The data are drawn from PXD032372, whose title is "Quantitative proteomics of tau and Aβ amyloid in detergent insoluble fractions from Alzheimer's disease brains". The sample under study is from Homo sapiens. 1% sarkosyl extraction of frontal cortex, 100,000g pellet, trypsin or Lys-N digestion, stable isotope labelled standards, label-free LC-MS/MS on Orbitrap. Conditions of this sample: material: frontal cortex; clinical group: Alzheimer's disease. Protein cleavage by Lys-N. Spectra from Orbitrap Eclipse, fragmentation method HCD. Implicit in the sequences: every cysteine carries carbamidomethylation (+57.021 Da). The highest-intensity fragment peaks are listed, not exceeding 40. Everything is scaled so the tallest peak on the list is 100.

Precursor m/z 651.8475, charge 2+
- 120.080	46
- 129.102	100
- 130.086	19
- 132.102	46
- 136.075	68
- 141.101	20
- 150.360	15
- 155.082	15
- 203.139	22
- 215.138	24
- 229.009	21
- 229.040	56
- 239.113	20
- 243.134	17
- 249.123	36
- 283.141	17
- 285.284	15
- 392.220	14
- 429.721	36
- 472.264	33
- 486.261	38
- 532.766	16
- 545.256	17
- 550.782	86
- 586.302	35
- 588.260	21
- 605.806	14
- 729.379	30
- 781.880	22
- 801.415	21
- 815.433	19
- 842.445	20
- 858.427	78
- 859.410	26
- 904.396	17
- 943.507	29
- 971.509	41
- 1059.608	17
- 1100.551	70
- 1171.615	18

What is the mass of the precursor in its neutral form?
The neutral mass is 1301.680 Da, from (m/z − 1.00728) × 2.

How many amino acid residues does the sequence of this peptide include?
The peptide has 11 residues.

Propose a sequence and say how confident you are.
KRDLSEELEAL 99%

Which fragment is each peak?
132.10 [y1], 203.14 [y2], 429.72 [b7++], 486.26 [b8++], 550.78 [b9++], 586.30 [b10++], 729.38 [b6], 858.43 [b7], 971.51 [b8], 1100.55 [b9], 1171.62 [b10]

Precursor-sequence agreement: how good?
That is an error of -1.7 ppm, since the calculated m/z is 651.8486.

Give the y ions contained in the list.
y1 and y2.

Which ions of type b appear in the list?
b6, b7, b8, b9 and b10.

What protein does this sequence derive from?
Myosin-10 (MYH10, P35580), residues 1141 to 1151.